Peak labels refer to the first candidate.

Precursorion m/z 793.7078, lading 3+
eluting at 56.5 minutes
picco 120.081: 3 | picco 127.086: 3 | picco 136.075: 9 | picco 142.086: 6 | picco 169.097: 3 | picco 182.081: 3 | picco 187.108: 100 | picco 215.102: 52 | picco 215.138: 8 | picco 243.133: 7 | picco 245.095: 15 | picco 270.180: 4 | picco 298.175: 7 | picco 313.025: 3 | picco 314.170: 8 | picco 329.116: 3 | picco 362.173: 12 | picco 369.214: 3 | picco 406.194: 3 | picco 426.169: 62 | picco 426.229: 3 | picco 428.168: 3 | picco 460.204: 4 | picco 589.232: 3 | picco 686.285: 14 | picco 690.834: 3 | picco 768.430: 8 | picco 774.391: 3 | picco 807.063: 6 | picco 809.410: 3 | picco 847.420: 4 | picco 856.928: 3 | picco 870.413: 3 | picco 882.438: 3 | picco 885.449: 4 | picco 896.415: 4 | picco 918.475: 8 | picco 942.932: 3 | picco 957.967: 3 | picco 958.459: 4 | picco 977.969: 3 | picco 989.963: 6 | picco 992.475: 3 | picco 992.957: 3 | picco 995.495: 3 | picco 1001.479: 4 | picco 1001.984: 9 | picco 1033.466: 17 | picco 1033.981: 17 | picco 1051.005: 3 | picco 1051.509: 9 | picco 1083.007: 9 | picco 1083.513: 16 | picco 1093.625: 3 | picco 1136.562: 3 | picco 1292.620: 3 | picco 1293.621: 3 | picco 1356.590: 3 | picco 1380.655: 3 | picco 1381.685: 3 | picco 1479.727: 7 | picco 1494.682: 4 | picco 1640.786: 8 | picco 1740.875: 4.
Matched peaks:
m/z 187.108: a2
m/z 426.169: y3
m/z 215.102: b2
m/z 1033.466: y17++
m/z 1083.513: y18++ iso1
m/z 245.095: int(PM[Oxidation])
m/z 686.285: y5
m/z 362.173: y3-CH4SO
m/z 1083.007: y18++
m/z 136.075: Imm-Y
m/z 314.170: b3
m/z 989.963: y16++
m/z 1001.479: y17-CH4SO++
m/z 847.420: b15++
m/z 329.116: y2
m/z 1051.005: y18-CH4SO++
m/z 120.081: Imm-F
m/z 182.081: y1
m/z 589.232: y4
m/z 957.967: y16-CH4SO++
Candidate: DVVSGSEVLHWVTHFPYPM[Oxidation]Y
Est. probability: 90%
Elemental formula: C112H155N25O31S | Calculated monoisotopic mass: 2378.1042 Da | Organism: Homo sapiens | Measured neutral mass: 2378.102 Da | Order not shown by the fragments: D1-V2, G5-F15

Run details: Taxon: Homo sapiens. Note that fragmentation was by HCD.